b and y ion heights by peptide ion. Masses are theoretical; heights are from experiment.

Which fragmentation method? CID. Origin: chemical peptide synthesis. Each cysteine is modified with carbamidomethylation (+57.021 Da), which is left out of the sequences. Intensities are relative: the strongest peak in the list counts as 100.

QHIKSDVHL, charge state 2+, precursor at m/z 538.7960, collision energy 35
242.132 8 y4++
266.125 5 b2+
269.161 13 y2+
368.229 95 y3+
379.209 8 b3+
404.719 5 b7++
473.249 100 b8++
474.767 5 y8++
483.256 23 y4+
507.304 13 b4+
570.288 15 y5+
698.383 15 y6+
709.363 38 b6+
808.431 8 b7+
811.467 26 y7+
945.490 5 b8+

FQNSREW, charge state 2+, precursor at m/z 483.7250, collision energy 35
205.097 7 y1+
276.134 43 b2+
334.140 2 y2+
381.680 6 b6++
390.177 6 b3+
410.191 9 y6++
477.209 2 b4+
490.241 3 y3+
577.273 14 y4+
633.310 7 b5+
691.316 100 y5+
762.353 14 b6+
819.374 3 y6+

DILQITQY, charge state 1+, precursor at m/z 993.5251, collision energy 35
310.140 2 y2+
342.202 11 b3+
411.187 5 y3+
470.261 34 b4+
524.271 12 y4+
583.345 96 b5+
652.330 20 y5+
684.393 73 b6+
765.414 17 y6+
812.451 100 b7+

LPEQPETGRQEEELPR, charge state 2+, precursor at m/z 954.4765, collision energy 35
272.172 1 y2+
340.187 1 b3+
385.256 20 y3+
468.245 4 b4+
514.298 26 y4+
607.810 12 y10++
643.341 23 y5+
672.331 3 y11++
694.341 5 b6+
697.831 2 b12++
720.857 23 y12++
762.352 5 b13++
772.384 5 y6+
784.887 100 y13++
818.894 3 b14++
849.408 59 y14++
867.421 3 b15++
897.935 14 y15++
900.442 9 y7+
1008.511 5 b9+
1056.543 5 y8+
1113.565 2 y9+
1136.569 3 b10+
1214.612 14 y10+
1265.612 19 b11+
1394.655 21 b12+
1440.708 3 y12+
1523.697 23 b13+
1636.781 9 b14+
1733.834 2 b15+

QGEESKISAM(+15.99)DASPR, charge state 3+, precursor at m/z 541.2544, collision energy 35
272.172 17 y2+
315.130 25 b3+
346.655 42 y6++
359.204 58 y3+
382.174 33 y7++
425.690 33 y8++
430.241 67 y4+
482.232 25 y9++
531.205 33 b5+
545.268 8 y5+
546.279 17 y10++
589.795 100 y11++
654.317 50 y12++
692.303 25 y6+
718.838 33 y13++
747.349 8 y14++

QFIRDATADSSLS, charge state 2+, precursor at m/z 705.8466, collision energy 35
219.134 7 y2+
276.134 2 b2+
306.166 4 y3+
389.218 4 b3+
393.198 13 y4+
508.225 27 y5+
509.751 13 b9++
545.319 11 b4+
553.267 27 b10++
568.283 2 y11++
579.262 100 y6+
596.783 49 b11++
653.325 69 b12++
660.346 11 b5+
680.310 22 y7+
731.383 24 b6+
751.347 7 y8+
832.431 31 b7+
866.374 2 y9+
903.468 71 b8+
1018.495 47 b9+
1022.475 9 y10+
1105.527 22 b10+
1135.559 9 y11+
1192.559 33 b11+

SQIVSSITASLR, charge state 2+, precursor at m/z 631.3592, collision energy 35
216.098 2 b2+
288.203 8 y2+
329.182 12 b3+
375.235 24 y3+
428.250 27 b4+
446.272 26 y4+
467.272 1 y9++
515.282 8 b5+
523.814 6 y10++
547.320 58 y5+
587.843 5 y11++
602.314 15 b6+
660.404 24 y6+
715.398 11 b7+
747.436 41 y7+
816.446 9 b8+
834.468 100 y8+
887.483 8 b9+
933.536 36 y9+
974.515 4 b10+
1046.620 7 y10+
1087.599 5 b11+